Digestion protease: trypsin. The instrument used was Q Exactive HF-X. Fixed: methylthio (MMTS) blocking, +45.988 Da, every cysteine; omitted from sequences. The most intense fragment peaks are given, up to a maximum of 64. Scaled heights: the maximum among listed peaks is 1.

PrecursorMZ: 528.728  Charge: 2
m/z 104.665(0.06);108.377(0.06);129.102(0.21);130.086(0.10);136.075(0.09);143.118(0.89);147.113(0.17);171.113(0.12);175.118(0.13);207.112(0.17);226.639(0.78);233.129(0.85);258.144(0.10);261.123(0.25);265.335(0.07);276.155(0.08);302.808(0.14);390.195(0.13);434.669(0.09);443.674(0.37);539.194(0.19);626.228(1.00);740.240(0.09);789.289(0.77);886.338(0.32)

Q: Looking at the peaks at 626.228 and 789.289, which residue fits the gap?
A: The match is tyrosine (Y): gap 163.061, residue mass 163.063.

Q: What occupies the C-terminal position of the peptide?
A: Residue: lysine (K).

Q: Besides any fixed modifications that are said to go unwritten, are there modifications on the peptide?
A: No modifications to list.

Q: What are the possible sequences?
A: GLPYSCNEK [99%]

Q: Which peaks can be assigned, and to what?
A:
* 147.113 = y1
* 276.155 = y2
* 390.195 = y3
* 539.194 = y4
* 626.228 = y5
* 789.289 = y6
* 886.338 = y7
* 443.674 = y7(2+)
* 171.113 = b2
* 129.102 = y1-H2O
* 130.086 = y1-NH3
* 258.144 = y2-H2O
* 434.669 = y7-H2O(2+)
* 143.118 = a2
* 233.129 = int(PY-CO)
* 261.123 = int(PY)
* 740.240 = int(PYSCNE)
* 136.075 = immonium Y

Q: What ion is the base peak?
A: Peak at m/z 626.228, assigned y5: the last 5 residues (SCNEK), charge 1+.

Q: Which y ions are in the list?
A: y1, y2, y3, y4, y5, y6 and y7.